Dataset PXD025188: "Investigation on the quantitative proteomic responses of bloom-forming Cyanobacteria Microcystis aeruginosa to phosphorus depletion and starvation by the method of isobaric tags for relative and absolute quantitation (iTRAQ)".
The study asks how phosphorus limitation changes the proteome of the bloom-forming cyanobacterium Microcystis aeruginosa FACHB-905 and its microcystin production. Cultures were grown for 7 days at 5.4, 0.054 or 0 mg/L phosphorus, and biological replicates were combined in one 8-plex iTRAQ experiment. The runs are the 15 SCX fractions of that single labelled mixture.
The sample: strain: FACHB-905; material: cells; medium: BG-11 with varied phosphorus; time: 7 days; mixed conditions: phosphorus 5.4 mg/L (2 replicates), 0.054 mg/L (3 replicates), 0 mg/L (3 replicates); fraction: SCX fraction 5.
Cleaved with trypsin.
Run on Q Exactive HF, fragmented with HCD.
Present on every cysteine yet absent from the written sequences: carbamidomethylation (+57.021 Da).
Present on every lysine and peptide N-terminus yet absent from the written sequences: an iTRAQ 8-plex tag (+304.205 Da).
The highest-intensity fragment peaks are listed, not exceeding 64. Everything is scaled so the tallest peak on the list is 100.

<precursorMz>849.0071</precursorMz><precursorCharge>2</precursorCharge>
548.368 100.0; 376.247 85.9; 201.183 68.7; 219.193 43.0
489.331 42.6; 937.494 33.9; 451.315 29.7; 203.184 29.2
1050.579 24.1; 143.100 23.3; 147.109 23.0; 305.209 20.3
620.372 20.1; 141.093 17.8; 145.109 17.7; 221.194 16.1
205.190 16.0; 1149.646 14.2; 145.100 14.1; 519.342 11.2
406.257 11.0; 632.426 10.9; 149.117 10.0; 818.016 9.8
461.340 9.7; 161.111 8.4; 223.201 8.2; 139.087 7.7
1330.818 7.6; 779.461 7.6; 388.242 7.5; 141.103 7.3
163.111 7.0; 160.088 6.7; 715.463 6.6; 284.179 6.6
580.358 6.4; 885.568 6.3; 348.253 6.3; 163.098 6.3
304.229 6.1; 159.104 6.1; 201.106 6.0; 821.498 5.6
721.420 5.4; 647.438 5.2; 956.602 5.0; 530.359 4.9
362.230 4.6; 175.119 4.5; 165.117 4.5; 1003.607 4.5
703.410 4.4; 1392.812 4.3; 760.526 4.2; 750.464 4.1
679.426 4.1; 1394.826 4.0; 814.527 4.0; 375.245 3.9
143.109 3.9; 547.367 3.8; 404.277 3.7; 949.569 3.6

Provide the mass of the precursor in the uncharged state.
Neutral mass: 1696.000 Da; formula: (m/z − 1.00728) × 2.

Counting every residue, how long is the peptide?
Residue count: 10.

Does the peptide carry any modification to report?
No, none.

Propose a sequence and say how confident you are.
AIMTTDLVPK
Probability: 99%

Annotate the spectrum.
305.209 = intact tag, 348.253 = a1, 376.247 = b1, 451.315 = y1, 461.340 = a2, 489.331 = b2, 530.359 = y2-H2O, 548.368 = y2, 620.372 = b3, 647.438 = y3, 703.410 = b4-H2O, 721.420 = b4, 760.526 = y4, 937.494 = b6, 1050.579 = b7, 1149.646 = b8

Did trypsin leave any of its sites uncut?
None were missed.